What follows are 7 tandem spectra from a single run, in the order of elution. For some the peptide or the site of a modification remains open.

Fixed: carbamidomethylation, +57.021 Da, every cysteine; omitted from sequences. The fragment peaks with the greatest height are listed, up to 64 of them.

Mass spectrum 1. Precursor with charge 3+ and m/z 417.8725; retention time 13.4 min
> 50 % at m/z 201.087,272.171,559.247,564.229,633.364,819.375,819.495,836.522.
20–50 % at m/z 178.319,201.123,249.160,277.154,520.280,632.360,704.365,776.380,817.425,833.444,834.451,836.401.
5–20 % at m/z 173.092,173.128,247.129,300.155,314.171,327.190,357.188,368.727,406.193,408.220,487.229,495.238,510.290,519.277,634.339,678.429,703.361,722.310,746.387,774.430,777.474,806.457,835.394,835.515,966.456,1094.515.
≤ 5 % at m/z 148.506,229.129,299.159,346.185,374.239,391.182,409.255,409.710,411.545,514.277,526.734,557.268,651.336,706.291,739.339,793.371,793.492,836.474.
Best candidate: YVHPHWEQR - tentative
Precursor neutral mass: 1250.596 Da
What each peak is: 495.238 is y7++, 739.339 is z5, 487.229 is z7++, 514.277 is c4, 651.336 is c5, 966.456 is c7, 1094.515 is c8
Probable co-eluting peptide: AEIIDGSK/2 at m/z 416.72, with 201.087 is b2, 314.171 is b3, 406.193 is y4, 519.277 is y5, 632.360 is y6

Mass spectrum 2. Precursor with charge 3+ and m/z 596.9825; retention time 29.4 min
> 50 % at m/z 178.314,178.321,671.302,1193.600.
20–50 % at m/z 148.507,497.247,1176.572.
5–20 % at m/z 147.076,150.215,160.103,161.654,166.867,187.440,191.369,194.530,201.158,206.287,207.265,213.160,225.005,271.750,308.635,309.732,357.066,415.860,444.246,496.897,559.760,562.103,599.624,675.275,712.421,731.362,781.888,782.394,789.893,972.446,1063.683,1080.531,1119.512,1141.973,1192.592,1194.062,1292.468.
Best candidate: no confident match
Precursor neutral mass: 1787.926 Da

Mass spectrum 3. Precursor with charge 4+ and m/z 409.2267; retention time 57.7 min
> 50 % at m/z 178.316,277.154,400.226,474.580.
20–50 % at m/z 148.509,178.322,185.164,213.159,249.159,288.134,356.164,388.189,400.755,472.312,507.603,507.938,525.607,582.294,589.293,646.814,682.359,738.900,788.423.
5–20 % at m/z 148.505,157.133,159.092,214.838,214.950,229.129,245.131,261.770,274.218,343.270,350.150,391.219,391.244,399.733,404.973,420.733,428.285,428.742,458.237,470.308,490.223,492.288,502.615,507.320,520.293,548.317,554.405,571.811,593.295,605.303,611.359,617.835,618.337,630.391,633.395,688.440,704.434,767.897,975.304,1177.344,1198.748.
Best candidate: LVIEHGERPWELR - leaning or LVLEHGERPWELR - doubtful
Leucine and isoleucine cannot be told apart here.
Precursor neutral mass: 1632.878 Da
What each peak is under the best match: 428.742 is y6++, 474.580 is y11+++, 507.603 is y12+++, 420.733 is z6++, 582.294 is z9++, 646.814 is z10++, 213.159 is b2, 343.270 is c3, 472.312 is c4, 617.835 is c10++, 682.359 is c11++, 738.900 is c12++, 185.164 is a2, 159.092 is immonium W, 507.938 is y12+++ 13C, 618.337 is c10++ 13C

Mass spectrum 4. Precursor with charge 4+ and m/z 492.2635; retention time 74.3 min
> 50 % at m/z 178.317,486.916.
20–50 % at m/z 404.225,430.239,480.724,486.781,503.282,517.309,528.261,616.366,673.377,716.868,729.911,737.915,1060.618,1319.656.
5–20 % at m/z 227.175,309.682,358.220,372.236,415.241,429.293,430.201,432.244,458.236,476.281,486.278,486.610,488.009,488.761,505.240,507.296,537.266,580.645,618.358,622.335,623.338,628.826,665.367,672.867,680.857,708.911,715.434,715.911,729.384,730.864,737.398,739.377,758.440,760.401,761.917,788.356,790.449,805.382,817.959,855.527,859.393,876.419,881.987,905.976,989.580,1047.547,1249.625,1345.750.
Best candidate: no peptide assigned
Precursor neutral mass: 1965.025 Da
Seems to contain ions of: NPFESVNATLTQR/3 at m/z 492.92, with 404.225 is y3, 517.309 is y4, 618.358 is y5, 788.356 is b7, 859.393 is b8

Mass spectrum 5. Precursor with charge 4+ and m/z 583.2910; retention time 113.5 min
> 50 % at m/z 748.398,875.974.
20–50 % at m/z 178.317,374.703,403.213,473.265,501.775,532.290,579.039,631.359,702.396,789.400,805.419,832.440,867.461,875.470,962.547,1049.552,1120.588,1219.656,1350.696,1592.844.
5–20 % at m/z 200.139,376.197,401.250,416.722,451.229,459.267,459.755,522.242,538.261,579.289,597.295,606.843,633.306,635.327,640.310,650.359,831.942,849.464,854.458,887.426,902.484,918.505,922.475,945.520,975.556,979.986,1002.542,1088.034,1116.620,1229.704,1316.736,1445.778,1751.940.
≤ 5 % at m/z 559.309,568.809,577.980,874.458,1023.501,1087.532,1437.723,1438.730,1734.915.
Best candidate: no peptide assigned
Precursor neutral mass: 2329.135 Da
Seems to contain ions of: AKPSMVAFIGPLSEFR/3 at m/z 583.98, with 200.139 is b2, 451.229 is y3, 538.261 is y4, 748.398 is y6, 805.419 is y7, 832.440 is b8, 918.505 is y8, 945.520 is b9, 1002.542 is b10

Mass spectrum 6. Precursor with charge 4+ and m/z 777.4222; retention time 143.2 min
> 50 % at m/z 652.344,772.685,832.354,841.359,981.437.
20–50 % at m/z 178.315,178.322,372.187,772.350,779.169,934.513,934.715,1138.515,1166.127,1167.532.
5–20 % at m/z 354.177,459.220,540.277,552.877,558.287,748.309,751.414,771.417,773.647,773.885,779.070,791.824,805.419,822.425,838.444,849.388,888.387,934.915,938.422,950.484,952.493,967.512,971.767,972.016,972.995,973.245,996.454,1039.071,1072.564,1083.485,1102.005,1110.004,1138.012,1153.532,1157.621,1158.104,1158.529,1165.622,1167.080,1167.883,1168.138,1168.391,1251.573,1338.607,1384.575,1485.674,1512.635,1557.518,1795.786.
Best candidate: unassigned
Precursor neutral mass: 3105.660 Da

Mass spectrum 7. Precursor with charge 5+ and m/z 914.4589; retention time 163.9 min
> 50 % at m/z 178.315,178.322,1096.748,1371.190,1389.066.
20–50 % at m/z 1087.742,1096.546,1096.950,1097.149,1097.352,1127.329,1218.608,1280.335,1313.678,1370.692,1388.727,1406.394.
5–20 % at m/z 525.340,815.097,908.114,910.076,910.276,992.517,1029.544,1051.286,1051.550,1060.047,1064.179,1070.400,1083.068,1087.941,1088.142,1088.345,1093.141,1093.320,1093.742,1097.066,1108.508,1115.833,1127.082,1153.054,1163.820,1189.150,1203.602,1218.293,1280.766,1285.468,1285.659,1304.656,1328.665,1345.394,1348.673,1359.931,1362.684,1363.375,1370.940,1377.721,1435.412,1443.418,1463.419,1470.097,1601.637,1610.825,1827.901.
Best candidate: no peptide assigned
Precursor neutral mass: 4567.258 Da

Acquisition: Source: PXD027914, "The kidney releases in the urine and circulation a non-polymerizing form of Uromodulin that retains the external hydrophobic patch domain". Protease used: trypsin. The peptide ions were fragmented by EThcD.